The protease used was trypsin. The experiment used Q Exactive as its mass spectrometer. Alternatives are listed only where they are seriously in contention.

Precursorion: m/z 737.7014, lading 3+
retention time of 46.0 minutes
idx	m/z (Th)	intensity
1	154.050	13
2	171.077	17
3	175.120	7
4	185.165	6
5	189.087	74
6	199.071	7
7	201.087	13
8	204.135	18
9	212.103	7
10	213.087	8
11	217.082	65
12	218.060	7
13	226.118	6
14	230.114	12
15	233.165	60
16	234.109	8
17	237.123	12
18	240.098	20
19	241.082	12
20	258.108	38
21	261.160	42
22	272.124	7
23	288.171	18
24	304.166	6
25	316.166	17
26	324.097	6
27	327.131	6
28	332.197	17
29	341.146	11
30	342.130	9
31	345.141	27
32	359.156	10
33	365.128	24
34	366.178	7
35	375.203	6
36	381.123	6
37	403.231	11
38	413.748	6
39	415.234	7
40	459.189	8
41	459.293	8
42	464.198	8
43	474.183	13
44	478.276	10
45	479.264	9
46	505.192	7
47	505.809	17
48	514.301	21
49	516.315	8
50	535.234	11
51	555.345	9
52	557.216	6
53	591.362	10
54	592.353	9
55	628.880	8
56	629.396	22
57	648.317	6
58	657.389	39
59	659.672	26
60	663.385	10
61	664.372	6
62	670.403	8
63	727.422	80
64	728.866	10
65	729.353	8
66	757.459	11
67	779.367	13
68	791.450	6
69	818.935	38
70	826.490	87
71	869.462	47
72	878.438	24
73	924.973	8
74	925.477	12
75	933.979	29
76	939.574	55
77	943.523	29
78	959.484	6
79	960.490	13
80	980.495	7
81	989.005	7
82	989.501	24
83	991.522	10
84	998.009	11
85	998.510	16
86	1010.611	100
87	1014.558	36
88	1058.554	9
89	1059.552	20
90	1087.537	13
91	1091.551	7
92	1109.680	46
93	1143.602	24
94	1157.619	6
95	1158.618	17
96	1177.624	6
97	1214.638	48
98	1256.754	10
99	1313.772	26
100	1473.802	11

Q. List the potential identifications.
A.
  SEQETYC[Carbamidomethyl]GFVAIVGRPNVGK	99%

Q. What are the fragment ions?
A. [(204.135, "y2"), (514.301, "y5"), (670.403, "y6"), (727.422, "y7"), (826.490, "y8"), (413.748, "y8^2+"), (939.574, "y9"), (1010.611, "y10"), (505.809, "y10^2+"), (1109.680, "y11"), (555.345, "y11^2+"), (1256.754, "y12"), (628.880, "y12^2+"), (1313.772, "y13"), (657.389, "y13^2+"), (1473.802, "y14"), (818.935, "y15^2+"), (869.462, "y16^2+"), (933.979, "y17^2+"), (998.009, "y18^2+"), (217.082, "b2"), (345.141, "b3"), (474.183, "b4"), (924.973, "y17-18^2+"), (989.005, "y18-18^2+"), (989.501, "y18-17^2+"), (199.071, "b2-18"), (327.131, "b3-18"), (557.216, "b5-18"), (189.087, "a2"), (212.103, "PN internal"), (218.060, "C[Carbamidomethyl]G internal"), (230.114, "EQ-28 internal"), (240.098, "EQ-18 internal"), (258.108, "EQ internal"), (304.166, "GFV internal"), (324.097, "YC[Carbamidomethyl] internal"), (341.146, "QET-18 internal"), (359.156, "QET internal"), (365.128, "C[Carbamidomethyl]GF internal"), (375.203, "GFVA internal"), (381.123, "YC[Carbamidomethyl]G internal"), (464.198, "C[Carbamidomethyl]GFV internal"), (925.477, "y17-18^2+ 13C"), (998.510, "y18^2+ 13C")]
Apparently also in the isolation window: FLAEADAQGLQALK [z=2] - b2 261.160, b3 332.197, y4 459.293, y6 629.396, y7 757.459, y9 943.523, y10 1014.558, y11 1143.602, y12 1214.638